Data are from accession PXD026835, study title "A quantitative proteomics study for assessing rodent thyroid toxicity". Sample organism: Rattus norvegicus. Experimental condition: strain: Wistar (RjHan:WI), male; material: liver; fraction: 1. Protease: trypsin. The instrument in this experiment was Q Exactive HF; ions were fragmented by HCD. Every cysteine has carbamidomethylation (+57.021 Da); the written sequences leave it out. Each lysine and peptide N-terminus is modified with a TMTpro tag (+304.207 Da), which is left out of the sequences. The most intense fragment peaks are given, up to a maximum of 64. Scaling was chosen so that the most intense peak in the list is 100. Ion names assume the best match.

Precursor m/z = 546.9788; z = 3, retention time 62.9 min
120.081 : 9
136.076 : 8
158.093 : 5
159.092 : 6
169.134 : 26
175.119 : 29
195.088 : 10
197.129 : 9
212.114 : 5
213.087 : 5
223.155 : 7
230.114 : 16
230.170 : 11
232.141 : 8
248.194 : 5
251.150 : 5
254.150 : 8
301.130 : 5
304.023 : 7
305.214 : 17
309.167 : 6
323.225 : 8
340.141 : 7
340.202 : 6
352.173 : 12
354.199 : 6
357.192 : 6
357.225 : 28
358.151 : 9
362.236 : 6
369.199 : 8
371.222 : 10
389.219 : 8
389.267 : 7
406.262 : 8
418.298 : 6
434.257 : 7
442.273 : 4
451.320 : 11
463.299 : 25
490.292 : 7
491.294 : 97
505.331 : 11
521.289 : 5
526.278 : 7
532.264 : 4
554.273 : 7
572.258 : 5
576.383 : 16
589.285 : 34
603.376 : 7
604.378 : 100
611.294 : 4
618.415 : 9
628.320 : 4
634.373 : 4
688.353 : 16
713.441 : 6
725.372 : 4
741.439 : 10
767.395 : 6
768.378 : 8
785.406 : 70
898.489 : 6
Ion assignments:
ion	m/z
y1 +R	175.119
y2 +G	232.141
y3 +H	369.199
y4 +Y	532.264
y5 +G	589.285
y6 +V	688.353
y7 +P	785.406
y8 +L	898.489
b1 +W	491.294
b2 +L	604.378
b3 +H	741.439
b3^2	371.222
y1-NH3	158.093
y3-NH3	352.173
y5-NH3	572.258
y7-NH3	768.378
a1	463.299
a2	576.383
a3	713.441
PV-CO internal	169.134
HG internal	195.088
PV internal	197.129
LH-CO internal	223.155
LH internal	251.150
PVG internal	254.150
YH internal	301.130
GYH internal	358.151
PVGYH internal	554.273
PVGYHG internal	611.294
imm. Y	136.076
imm. W	159.092
intact tag	305.214
Suggested sequence: WLHLPVGYHGR
Certainty: 99%
Modifications: only the fixed ones
Precursor mass error: +1.9 ppm
Share of listed intensity explained: 70%
Bonds covered: 10 of 10
From protein: Fumarylacetoacetase (Fah, P25093)
Observed mass: 1637.915 Da
Peptide ends: one end was not made by the enzyme
Order taken from the database: none